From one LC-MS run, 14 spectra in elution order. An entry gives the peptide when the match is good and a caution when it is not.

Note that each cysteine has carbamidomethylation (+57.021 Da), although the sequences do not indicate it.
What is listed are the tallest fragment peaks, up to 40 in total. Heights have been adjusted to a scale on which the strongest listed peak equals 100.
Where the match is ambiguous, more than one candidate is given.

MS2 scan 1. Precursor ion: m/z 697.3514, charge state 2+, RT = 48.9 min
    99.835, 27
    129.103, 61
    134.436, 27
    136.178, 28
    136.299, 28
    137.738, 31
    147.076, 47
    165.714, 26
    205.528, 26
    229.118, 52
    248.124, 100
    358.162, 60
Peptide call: IDEFKDGNKVTQ, probability 90%
Precursor error: -0.2 ppm; Precursor neutral mass: 1392.688 Da; Residues whose order the peaks leave open: I1-D2, F4-V10
Annotation:
  147.076 y1
  248.124 y2
  229.118 b2
  358.162 b3

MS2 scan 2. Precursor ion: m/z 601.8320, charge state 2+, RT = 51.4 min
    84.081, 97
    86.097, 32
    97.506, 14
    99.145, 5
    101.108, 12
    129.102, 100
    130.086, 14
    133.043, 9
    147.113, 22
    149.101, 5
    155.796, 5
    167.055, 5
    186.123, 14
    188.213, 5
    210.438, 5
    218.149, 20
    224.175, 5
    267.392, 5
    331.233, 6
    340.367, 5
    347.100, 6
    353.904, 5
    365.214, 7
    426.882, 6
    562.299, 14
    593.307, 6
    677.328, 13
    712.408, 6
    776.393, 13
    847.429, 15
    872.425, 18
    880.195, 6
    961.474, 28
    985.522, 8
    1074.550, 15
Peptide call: KLNAVDACIAK, probability 99%
Precursor error: +0.5 ppm; Precursor neutral mass: 1201.649 Da; Residues whose order the peaks leave open: A7-C8
Annotation:
  147.113 y1
  218.149 y2
  331.233 y3
  562.299 y5
  677.328 y6
  776.393 y7
  847.429 y8
  961.474 y9
  1074.550 y10
  872.425 b8
  985.522 b9
  129.102 y1-H2O
  130.086 y1-NH3
  224.175 b2-H2O
  101.108 a1
  347.100 int DAC
  84.081 imm. K-NH3
  86.097 imm. L/I
  133.043 imm. C(cam)

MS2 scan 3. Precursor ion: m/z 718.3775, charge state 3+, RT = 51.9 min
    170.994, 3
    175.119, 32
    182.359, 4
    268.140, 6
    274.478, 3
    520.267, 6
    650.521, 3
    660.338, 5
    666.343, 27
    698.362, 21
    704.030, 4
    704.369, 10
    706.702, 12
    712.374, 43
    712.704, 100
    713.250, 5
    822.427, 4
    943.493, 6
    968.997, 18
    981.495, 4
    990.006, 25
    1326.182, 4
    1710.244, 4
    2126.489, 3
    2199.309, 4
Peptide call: [-17.0265]-QRLESAQSRPISSPTGSGRR, probability 90%
Precursor error: +0.4 ppm; Precursor neutral mass: 2152.111 Da; Residues whose order the peaks leave open: Q1-R2, L3-E4, S5-R9, P10-R19
Annotation:
  175.119 y1
  822.427 y16++
  943.493 y18++
  268.140 b2
  520.267 b9++
  990.006 b19++
  660.338 b12-NH3++
  981.495 b19-NH3++
  712.704 p-NH3+++

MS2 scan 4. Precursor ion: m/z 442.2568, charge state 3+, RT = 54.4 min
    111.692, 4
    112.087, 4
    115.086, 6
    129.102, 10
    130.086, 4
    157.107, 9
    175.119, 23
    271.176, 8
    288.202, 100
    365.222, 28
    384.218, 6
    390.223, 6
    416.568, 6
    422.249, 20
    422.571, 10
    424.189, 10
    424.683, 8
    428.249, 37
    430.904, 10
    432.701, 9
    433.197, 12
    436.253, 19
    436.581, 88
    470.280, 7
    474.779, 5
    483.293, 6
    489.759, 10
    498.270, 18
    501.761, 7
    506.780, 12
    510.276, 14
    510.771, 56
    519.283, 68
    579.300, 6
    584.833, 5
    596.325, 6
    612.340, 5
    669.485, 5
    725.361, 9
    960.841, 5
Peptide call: RRPGEGRIDLR, probability 99%
Precursor error: +0.2 ppm; Precursor neutral mass: 1323.749 Da; Residues whose order the peaks leave open: P3-E5, G6-D9
Annotation:
  175.119 y1
  288.202 y2
  365.222 y6++
  506.780 y9++
  584.833 y10++
  390.223 y10+++
  157.107 b2++
  596.325 b5
  519.283 b9++
  271.176 y2-NH3
  498.270 y9-NH3++
  579.300 b5-NH3
  510.276 b9-H2O++
  510.771 b9-NH3++
  436.253 p-H2O+++
  436.581 p-NH3+++
  112.087 imm. R-NH3

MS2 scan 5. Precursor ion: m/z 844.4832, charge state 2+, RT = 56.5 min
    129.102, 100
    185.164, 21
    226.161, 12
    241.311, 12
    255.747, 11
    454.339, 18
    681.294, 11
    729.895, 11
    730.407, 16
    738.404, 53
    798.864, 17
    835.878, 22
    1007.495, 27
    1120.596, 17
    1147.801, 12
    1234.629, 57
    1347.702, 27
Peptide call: IVKLNLTNTEGTKEK, probability 90%
Precursor error: +0.1 ppm; Precursor neutral mass: 1686.952 Da; Residues whose order the peaks leave open: I1-V2, T7-K15
Annotation:
  1007.495 y9
  1120.596 y10
  1234.629 y11
  1347.702 y12
  738.404 y13++
  454.339 b4
  129.102 y1-H2O
  729.895 y13-NH3++
  185.164 a2

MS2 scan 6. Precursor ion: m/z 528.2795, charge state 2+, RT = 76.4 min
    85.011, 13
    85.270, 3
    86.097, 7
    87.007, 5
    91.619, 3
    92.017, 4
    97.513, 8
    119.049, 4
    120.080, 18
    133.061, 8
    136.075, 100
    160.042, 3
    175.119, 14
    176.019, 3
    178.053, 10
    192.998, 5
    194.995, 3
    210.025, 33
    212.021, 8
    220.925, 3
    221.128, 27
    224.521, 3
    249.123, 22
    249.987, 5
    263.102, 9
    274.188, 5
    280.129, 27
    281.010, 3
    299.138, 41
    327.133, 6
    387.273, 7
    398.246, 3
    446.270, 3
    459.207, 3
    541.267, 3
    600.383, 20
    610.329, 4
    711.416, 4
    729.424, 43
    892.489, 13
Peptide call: YYENVIVR, probability 99%
Precursor error: -0.3 ppm; Precursor neutral mass: 1054.544 Da; Residues whose order the peaks leave open: N4-V5
Annotation:
  175.119 y1
  274.188 y2
  387.273 y3
  600.383 y5
  729.424 y6
  892.489 y7
  327.133 b2
  711.416 y6-H2O
  299.138 a2
  86.097 imm. L/I
  136.075 imm. Y

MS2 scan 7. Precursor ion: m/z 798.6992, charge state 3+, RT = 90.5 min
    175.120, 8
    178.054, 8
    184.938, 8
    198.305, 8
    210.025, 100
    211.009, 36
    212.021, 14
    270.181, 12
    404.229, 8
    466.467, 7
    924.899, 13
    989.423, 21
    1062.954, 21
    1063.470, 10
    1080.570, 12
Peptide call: GVLFEENSVEDDRDAAAGDTQR, probability 60%
Precursor neutral mass: 2393.076 Da
Annotation:
  175.120 y1
  404.229 y3
  924.899 y17++
  989.423 y18++
  1062.954 y19++
  270.181 b3

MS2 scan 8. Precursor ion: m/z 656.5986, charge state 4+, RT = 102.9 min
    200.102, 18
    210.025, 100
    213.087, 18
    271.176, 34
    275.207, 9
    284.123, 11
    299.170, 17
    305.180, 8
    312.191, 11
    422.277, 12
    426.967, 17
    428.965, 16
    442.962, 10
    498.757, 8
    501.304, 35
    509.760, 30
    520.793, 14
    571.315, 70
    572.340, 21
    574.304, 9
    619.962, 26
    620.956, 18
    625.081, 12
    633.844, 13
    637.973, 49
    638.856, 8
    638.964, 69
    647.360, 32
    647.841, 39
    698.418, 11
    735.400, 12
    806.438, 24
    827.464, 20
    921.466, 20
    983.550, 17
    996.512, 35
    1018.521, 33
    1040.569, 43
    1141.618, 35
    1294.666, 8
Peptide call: AAGVPVKHVCAGFPITPDAYAPVGTK, probability 90%
Precursor error: +0.9 ppm; Precursor neutral mass: 2622.365 Da; Residues whose order the peaks leave open: A1-G3, P5-G12, P14-T16, P22-V23, G24-K26
Annotation:
  305.180 y3
  501.304 y5
  572.340 y6
  735.400 y7
  806.438 y8
  921.466 y9
  1018.521 y10
  509.760 y10++
  200.102 b3
  299.170 b4
  574.304 b12++
  1294.666 b13
  647.841 b13++
  271.176 a4
  284.123 int PDA
  312.191 int PIT

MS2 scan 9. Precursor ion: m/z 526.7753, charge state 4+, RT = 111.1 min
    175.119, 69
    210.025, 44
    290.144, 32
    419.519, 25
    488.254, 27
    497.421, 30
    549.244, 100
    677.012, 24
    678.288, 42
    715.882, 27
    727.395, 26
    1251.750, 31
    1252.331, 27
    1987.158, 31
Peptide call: EKMVLDGVKLVDVECVDR, probability 90%
Precursor error: +0.8 ppm; Precursor neutral mass: 2103.072 Da; Residues whose order the peaks leave open: E1-V4, L5-V13, C15-V16
Annotation:
  175.119 y1
  290.144 y2
  549.244 y4
  678.288 y5
  488.254 b4

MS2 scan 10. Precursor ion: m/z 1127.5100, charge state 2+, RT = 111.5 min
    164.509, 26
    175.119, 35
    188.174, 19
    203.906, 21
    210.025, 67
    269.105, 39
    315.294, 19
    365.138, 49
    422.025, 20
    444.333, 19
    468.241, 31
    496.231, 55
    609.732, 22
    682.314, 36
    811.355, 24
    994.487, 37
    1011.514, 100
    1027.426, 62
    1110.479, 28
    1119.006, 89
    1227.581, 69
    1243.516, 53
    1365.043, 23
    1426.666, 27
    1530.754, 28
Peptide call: HMNLWETDTDASNNRFFR, probability 90%
Precursor error: +1.5 ppm; Precursor neutral mass: 2253.005 Da; Residues whose order the peaks leave open: H1-M2, N3-L4, T7-D8, T9-D10, A11-F17
Annotation:
  175.119 y1
  1011.514 y8
  1227.581 y10
  269.105 b2
  496.231 b4
  682.314 b5
  811.355 b6
  1027.426 b8
  1243.516 b10
  994.487 y8-NH3
  365.138 b3-H2O
  1110.479 b9-H2O
  468.241 a4
  1119.006 p-NH3++

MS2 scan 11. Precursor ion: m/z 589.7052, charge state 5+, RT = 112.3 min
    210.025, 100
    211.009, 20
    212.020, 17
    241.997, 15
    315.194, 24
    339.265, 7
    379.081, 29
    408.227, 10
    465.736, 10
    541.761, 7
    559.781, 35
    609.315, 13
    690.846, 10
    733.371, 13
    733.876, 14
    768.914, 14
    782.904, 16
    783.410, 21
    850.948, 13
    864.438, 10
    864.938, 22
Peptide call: SLSYFTRRPEEVVYVSTDADQGLRR, probability 90%
Precursor error: +1.9 ppm; Precursor neutral mass: 2943.490 Da; Residues whose order the peaks leave open: S1-V12, S16-T17, A19-D20, Q21-R25
Annotation:
  315.194 y5++
  408.227 y7++
  465.736 y8++
  559.781 y10++
  609.315 y11++
  690.846 y12++
  733.371 b12++
  782.904 b13++
  864.438 b14++
  733.876 b12++ isotope
  783.410 b13++ isotope

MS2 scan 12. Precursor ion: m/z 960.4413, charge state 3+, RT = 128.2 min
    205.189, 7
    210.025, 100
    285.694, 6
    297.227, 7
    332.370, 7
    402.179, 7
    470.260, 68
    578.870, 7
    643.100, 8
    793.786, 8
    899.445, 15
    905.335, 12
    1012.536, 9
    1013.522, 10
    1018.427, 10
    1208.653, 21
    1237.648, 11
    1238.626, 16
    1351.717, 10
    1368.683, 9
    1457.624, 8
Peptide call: SPNESSMGDITSGTFCPVIGDASVPPEK, probability 90%
Precursor error: +0.7 ppm; Precursor neutral mass: 2878.302 Da; Residues whose order the peaks leave open: S1-D9, T11-F15, P17-V18, G20-V24, P25-K28
Annotation:
  470.260 y4
  899.445 y9
  1012.536 y10
  1208.653 y12
  1368.683 y13
  905.335 b9
  1018.427 b10

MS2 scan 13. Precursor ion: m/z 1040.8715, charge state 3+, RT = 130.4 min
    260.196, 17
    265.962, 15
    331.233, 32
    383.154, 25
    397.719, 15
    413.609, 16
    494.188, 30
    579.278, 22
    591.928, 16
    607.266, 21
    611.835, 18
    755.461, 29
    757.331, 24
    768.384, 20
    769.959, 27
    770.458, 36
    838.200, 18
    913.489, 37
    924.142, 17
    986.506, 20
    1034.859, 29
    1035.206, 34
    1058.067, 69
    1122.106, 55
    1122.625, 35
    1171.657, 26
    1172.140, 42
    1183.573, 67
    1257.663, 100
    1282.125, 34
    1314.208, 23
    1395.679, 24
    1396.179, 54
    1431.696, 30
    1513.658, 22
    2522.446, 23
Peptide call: YSDQLGDVKMESTAVSREQLQPVLDALK, probability 90%
Precursor error: +3.8 ppm; Precursor neutral mass: 3119.593 Da; Residues whose order the peaks leave open: S2-Q4, G6-V8, M10-Q21, P22-D25, L27-K28
Annotation:
  260.196 y2
  331.233 y3
  755.461 y7
  1058.067 y19++
  1122.106 y20++
  1257.663 y23++
  1314.208 y24++
  986.506 y27+++
  494.188 b4
  607.266 b5
  1183.573 b21++
  1395.679 b25++
  579.278 a5
  1034.859 p-H2O+++
  1396.179 b25++ isotope

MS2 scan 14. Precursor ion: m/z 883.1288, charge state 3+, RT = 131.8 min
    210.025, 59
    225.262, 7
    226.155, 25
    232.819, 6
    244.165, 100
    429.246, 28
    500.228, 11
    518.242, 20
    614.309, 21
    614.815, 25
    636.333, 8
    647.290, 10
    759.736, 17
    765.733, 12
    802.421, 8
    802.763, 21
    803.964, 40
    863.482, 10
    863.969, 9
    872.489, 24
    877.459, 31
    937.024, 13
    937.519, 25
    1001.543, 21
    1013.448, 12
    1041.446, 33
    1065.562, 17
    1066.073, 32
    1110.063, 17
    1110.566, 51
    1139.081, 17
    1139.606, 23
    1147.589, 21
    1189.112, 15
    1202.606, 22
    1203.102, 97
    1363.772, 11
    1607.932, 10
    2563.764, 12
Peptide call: [-17.0265]-QMKFEQEHPLLASALRQLDGQPK, probability 90%
Precursor error: +2.2 ppm; Precursor neutral mass: 2646.365 Da; Residues whose order the peaks leave open: Q1-K3, P9-D19, G20-Q21, P22-K23
Annotation:
  244.165 y2
  429.246 y4
  803.964 y15++
  872.489 y16++
  937.024 y17++
  1065.562 y19++
  1139.081 y20++
  759.736 y20+++
  518.242 b4
  647.290 b5
  1041.446 b8
  1110.063 b19++
  1202.606 b21++
  226.155 y2-H2O
  863.482 y16-H2O++
  863.969 y16-NH3++
  500.228 b4-H2O
  1013.448 a8
  877.459 p-NH3+++
  937.519 y17++ isotope

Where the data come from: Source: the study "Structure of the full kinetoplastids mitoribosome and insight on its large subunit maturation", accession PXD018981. Species listed for the study: Leishmania tarentolae and Trypanosoma cruzi cruzi. Proteins precipitated in cold ammonium acetate/methanol, digested with trypsin, analysed by nanoLC-MS/MS on a Q Exactive Plus with EASY-nanoLC 1000, label-free. The peptides come from proteins digested with trypsin.